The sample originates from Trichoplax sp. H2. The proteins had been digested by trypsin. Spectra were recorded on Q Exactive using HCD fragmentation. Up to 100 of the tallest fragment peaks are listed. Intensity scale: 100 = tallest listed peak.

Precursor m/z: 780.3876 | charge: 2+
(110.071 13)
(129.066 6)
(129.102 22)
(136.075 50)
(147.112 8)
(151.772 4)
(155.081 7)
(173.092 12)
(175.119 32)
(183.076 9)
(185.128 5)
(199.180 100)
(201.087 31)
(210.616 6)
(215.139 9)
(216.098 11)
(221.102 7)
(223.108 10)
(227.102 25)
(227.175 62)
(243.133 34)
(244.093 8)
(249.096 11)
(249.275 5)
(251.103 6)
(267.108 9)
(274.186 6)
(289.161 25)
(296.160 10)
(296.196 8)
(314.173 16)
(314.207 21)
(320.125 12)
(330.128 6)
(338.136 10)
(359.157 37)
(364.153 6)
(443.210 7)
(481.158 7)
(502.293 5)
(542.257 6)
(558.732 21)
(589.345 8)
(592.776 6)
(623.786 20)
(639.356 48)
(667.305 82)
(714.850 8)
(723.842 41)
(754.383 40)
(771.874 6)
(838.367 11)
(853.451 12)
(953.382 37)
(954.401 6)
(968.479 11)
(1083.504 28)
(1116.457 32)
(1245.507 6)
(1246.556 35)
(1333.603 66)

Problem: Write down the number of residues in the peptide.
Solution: Length: 13 residues.

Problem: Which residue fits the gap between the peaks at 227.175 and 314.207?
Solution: The two peaks differ by 87.032; this matches serine (S), residue mass 87.032.

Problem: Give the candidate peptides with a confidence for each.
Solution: {"ILSYDDVDHEVVR": "99%"}

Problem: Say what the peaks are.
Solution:
  110.07 immonium H
  136.08 immonium Y
  175.12 y1
  199.18 a2
  223.11 internal-SY-CO
  227.18 b2
  249.10 internal-HE-H2O
  251.10 internal-SY
  267.11 internal-HE
  274.19 y2
  296.20 b3-H2O
  314.21 b3
  330.13 internal-DDV
  481.16 internal-SYDD
  502.29 y4
  542.26 y9++
  623.79 y10++
  639.36 y5
  667.31 y11++
  723.84 y12++
  754.38 y6
  771.87 precursor-NH3++
  853.45 y7
  968.48 y8
  1083.50 y9
  1246.56 y10
  1333.60 y11

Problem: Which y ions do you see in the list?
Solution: y1, y2, y4, y5, y6, y7, y8, y9, y10, y11 and y12.

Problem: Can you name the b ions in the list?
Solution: b2 and b3.

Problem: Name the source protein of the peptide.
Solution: ATP synthase subunit gamma (TRIADDRAFT_63188, B3RI33, Trichoplax adhaerens), residues 189 to 201.

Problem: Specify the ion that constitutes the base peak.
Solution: m/z 199.180, ion a2, the first 2 residues (IL), charge 1+, minus CO.